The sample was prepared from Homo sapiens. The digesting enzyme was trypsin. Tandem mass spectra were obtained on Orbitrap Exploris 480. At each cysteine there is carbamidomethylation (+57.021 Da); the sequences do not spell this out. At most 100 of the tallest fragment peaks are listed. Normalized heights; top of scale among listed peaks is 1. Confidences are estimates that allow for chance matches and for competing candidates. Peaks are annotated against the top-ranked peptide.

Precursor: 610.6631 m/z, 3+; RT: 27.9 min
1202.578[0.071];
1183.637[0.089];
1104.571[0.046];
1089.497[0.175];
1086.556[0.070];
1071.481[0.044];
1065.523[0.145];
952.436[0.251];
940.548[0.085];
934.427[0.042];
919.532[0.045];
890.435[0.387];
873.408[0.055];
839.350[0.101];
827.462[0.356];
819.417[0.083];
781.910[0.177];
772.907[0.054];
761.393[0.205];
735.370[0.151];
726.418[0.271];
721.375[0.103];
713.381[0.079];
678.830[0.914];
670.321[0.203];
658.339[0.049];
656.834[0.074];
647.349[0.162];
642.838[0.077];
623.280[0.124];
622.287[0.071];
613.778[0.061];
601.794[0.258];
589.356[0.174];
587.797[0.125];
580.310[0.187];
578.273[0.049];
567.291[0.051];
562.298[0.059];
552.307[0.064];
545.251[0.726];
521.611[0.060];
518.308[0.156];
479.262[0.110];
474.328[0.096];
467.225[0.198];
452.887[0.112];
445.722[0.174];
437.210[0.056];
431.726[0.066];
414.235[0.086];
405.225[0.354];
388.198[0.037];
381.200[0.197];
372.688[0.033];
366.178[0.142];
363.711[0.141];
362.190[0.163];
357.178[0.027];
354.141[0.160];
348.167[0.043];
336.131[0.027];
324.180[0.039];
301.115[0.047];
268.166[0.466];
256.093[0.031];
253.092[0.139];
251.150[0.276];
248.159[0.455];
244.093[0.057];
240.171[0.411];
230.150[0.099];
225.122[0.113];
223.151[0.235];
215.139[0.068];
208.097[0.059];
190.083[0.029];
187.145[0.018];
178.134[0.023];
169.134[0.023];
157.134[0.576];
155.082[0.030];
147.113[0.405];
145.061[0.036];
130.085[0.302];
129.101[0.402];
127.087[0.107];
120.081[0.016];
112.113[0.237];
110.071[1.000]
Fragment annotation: 110.071 = H immonium, 112.113 = a1+, 129.101 = y1-H2O+, 130.085 = y1-NH3+, 147.113 = y1+, 187.145 = LT-CO internal, 215.139 = LT internal, 230.150 = y2-H2O+, 240.171 = a2+, 244.093 = EN internal, 248.159 = y2+, 251.150 = HL internal, 253.092 = HD internal, 268.166 = b2+, 324.180 = b5++, 336.131 = THD-H2O internal, 354.141 = THD internal, 357.178 = LEN internal, 363.711 = y6++, 366.178 = HDI internal, 372.688 = b6-NH3++, 381.200 = b6++, 388.198 = b3-NH3+, 405.225 = b3+, 414.235 = y7++, 437.210 = b7-NH3++, 445.722 = b7++, 467.225 = LTHD internal, 474.328 = y4+, 479.262 = HDII internal, 518.308 = b4+, 521.611 = y13+++, 589.356 = y5+, 647.349 = b5+, 656.834 = y11++, 670.321 = b11-NH3++, 678.830 = b11++, 713.381 = y12++, 726.418 = y6+, 735.370 = b12++, 761.393 = b6+, 772.907 = y13-H2O++, 781.910 = y13++, 827.462 = y7+, 873.408 = b7-NH3+, 890.435 = b7+, 940.548 = y8+, 1086.556 = b9-H2O+, 1104.571 = b9+, 1183.637 = y10+
Possible peptides:
- [Delta:H(2)C(2)]-LQHLENELTHDIITK (favoured)
Measured neutral mass: 1828.967 Da